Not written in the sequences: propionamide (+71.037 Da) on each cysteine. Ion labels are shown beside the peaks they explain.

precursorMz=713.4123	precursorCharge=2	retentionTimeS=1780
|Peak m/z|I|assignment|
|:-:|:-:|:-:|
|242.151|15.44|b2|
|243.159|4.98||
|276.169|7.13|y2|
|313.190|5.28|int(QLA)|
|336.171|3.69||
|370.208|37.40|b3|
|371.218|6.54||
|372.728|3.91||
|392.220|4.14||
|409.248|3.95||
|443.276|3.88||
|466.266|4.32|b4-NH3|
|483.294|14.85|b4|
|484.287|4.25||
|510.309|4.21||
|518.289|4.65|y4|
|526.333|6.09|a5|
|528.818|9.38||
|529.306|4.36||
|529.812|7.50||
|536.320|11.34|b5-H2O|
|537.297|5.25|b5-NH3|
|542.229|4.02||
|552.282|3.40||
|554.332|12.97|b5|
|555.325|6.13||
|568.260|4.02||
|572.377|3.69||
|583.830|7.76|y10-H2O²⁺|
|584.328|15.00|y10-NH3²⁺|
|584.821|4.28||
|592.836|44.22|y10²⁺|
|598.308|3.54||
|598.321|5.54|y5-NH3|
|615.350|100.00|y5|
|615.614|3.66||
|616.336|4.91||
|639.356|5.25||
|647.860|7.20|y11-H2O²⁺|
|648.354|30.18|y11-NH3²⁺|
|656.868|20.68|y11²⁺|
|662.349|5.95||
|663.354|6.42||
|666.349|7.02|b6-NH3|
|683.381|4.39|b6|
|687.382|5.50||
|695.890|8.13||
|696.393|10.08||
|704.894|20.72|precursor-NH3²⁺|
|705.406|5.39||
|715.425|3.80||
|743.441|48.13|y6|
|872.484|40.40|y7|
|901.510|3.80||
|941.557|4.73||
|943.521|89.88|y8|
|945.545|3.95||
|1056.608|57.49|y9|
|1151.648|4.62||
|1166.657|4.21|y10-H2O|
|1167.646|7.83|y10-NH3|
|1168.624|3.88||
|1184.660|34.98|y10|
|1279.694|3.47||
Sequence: LQQLAEKPLETR (firm)
Mods: none; Formula: C62H108N18O20; Theoretical neutral mass: 1424.7987 Da; Precursor error: +7.9 ppm; Intensity explained: 79%; Bonds covered: 9 of 11; Source protein: AMP deaminase 2 (AMPD2, Q01433); Order taken from the database: L9-E10, T11-R12

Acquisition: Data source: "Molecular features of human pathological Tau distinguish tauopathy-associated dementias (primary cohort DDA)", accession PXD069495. Sample from Homo sapiens. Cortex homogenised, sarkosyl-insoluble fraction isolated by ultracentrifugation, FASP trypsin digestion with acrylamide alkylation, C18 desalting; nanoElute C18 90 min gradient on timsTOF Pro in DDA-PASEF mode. The sample: material: cerebral cortex; clinical group: Alzheimer disease; extract: sarkosyl-insoluble fraction. Proteins were cut into peptides with trypsin. Data were collected on timsTOF Pro.